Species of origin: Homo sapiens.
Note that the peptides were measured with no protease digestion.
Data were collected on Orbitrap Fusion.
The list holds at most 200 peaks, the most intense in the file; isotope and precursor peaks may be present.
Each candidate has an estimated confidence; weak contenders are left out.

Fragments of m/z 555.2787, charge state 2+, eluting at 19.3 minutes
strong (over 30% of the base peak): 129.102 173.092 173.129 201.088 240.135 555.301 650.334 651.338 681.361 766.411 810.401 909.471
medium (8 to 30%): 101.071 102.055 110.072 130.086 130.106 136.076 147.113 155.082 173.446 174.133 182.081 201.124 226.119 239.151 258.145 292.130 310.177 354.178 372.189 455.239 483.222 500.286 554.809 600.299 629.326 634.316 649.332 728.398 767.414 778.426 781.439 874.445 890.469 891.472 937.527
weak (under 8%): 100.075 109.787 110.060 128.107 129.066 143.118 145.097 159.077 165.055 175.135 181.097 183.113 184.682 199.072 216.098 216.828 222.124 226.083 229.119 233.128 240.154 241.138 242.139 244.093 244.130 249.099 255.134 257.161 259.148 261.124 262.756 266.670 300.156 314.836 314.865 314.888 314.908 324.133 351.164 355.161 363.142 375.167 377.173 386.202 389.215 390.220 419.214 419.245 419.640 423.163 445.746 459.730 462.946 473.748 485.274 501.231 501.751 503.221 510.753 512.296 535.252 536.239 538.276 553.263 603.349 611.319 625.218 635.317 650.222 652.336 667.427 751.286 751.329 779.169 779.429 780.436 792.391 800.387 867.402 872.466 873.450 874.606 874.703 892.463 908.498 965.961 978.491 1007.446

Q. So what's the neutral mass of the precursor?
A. Using (m/z − 1.00728) × 2, the mass is 1108.543 Da.

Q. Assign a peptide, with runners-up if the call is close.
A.
1. AEVEKQDKY (0.99)

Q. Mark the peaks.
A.
- y1, 182.081
- y2, 310.177
- y4, 553.263
- y5, 681.361
- y6, 810.401
- y7, 909.471
- y7^2, 455.239
- b2, 201.088
- b3, 300.156
- b7, 800.387
- y4-H2O, 535.252
- y4-NH3, 536.239
- y6-H2O, 792.391
- y8-H2O^2, 510.753
- a2, 173.092
- int(KQD), 372.189
- int(EKQ), 386.202
- int(VEKQ), 485.274
- int(KQDK), 500.286
- int(EKQD), 501.231
- Q immonium, 101.071
- E immonium, 102.055
- Y immonium, 136.076

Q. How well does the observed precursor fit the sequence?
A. The deviation from the calculated m/z of 555.2773 is +2.5 ppm.